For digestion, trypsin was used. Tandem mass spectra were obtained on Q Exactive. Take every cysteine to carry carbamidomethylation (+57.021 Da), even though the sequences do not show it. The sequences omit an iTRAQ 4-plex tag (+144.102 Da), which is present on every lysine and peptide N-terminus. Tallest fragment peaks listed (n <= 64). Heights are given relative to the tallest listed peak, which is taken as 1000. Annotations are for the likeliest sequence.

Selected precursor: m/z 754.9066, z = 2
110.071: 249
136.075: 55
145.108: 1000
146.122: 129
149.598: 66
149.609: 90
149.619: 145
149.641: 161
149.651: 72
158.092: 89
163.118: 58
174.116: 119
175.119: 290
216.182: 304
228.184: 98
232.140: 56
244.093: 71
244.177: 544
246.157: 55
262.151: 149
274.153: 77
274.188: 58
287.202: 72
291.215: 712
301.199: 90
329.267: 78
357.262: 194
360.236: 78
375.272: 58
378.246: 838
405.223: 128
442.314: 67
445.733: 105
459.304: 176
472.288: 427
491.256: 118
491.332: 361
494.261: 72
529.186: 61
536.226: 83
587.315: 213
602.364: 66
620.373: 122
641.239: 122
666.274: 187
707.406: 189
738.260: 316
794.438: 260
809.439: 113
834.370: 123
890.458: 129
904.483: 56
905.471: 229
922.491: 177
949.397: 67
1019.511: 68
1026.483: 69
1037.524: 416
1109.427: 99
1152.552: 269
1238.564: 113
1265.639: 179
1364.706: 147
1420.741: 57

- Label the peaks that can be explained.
  145.11 = intact tag; 216.18 = a1; 244.09 = internal-DQ; 244.18 = b1; 274.19 = y1-NH3; 291.22 = y1; 329.27 = a2; 357.26 = b2; 360.24 = y2-H2O; 378.25 = y2; 472.29 = b3; 491.33 = y3; 587.32 = b4; 602.36 = y4-H2O; 620.37 = y4; 707.41 = y5; 794.44 = y6; 904.48 = y7-H2O; 905.47 = y7-NH3; 922.49 = y7; 1019.51 = y8-H2O; 1037.52 = y8; 1152.55 = y9; 1265.64 = y10

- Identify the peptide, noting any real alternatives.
  VLN[+0.9840]DQSSELSK (confidence 0.99)

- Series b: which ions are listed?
  b1, b2, b3 and b4.